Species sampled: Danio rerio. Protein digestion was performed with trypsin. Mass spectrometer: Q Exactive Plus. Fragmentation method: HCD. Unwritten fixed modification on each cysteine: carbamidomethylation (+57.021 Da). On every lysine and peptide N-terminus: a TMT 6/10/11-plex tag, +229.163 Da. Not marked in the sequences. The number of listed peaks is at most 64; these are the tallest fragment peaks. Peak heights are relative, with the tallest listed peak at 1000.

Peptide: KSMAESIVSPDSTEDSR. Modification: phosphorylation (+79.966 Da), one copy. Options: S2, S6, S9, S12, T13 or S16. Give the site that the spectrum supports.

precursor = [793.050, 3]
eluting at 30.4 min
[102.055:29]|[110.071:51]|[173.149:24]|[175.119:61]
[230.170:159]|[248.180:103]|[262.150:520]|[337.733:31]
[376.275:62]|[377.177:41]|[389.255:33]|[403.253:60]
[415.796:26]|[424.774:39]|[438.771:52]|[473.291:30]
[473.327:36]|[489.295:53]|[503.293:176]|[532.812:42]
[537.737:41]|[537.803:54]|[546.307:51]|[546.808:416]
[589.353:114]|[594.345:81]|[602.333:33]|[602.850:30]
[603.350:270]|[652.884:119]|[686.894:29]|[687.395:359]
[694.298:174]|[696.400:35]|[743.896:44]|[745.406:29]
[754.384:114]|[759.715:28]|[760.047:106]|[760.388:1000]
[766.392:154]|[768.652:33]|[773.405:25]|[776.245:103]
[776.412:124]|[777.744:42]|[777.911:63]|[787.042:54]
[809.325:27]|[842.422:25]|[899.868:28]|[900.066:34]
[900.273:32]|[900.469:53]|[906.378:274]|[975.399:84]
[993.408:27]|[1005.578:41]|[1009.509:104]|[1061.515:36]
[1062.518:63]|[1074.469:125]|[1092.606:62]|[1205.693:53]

The site is S9, that is, KSMAESIVS(ph)PDSTEDSR. Ion(s) b6++ at 546.808, b7++ at 603.350 and b8++ at 652.884: match for S9, no match for S6. The observation of y6 at 694.298, y7 at 809.325 and y8 at 906.378 is consistent with S9 and inconsistent with S12. A fit to y6 at 694.298, y7 at 809.325 and y8 at 906.378 is obtained with S9 and not with T13.

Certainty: high
Labelled peaks:
102.055  Imm-E
175.119  y1
230.170  cleaved tag
262.150  y2
337.733  b2++
377.177  y3
403.253  b3++
438.771  b4++
503.293  b5++
537.737  y10-H3PO4++
537.803  b6-H2O++
546.808  b6++
594.345  b7-H2O++
603.350  b7++
652.884  b8++
687.395  b9-H3PO4++
694.298  y6
760.388  precursor-H3PO4+++
787.042  precursor-H2O+++
809.325  y7
842.422  b11++
906.378  y8
975.399  y9-H3PO4
1005.578  b5
1009.509  b15-H3PO4++
1074.469  y10-H3PO4
1092.606  b6
1205.693  b7